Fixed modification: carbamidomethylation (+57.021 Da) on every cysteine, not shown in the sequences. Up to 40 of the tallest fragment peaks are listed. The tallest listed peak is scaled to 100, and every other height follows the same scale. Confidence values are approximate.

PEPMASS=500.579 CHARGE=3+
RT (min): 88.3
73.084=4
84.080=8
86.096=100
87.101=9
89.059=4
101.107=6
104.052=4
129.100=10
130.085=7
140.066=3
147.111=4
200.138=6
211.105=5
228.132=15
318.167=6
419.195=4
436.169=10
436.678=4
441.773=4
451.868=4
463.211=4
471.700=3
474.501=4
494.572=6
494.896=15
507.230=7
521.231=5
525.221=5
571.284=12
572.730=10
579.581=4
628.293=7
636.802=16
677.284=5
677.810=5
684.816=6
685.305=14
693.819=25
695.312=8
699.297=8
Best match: INMPTFEVVLGNK plus a calcium ion in place of two protons (+37.947 Da), site not determined
Assignment confidence: long shot, 30%
Alternatives: n/a
Neutral mass: 1498.715 Da
Peak identities: 86.096 = immonium L/I, 693.819 = y(12)++, 636.802 = y(11)++, 494.896 = precursor-NH3+++, 228.132 = b(2), 685.305 = y(12)-NH3++, 571.284 = y(10)++, 129.100 = y(1)-H2O, 87.101 = immonium L/I isotope, 84.080 = immonium K-NH3, 130.085 = y(1)-NH3, 628.293 = y(11)-NH3++, 494.572 = precursor-H2O+++, 200.138 = a(2), 101.107 = immonium K, 684.816 = y(12)-H2O++, 211.105 = b(2)-NH3, 104.052 = immonium M, 147.111 = y(1)

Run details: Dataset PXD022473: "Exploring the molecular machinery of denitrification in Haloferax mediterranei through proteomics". Organism(s): Haloferax mediterranei ATCC 33500. Recorded for this sample: strain: R-4 (ATCC 33500); material: membrane fraction (detergent micelles); genotype: wild type; treatment: anaerobic with 50 mM nitrate (denitrifying); time: 6 days anaerobic incubation; medium: 20% salt water with 0.5% yeast extract; extract: Triton X-100 solubilised membrane proteins; method: reversed-phase peptide LC, positive ESI QTOF, Auto MS/MS. Protease used: trypsin. Fragmentation | CID.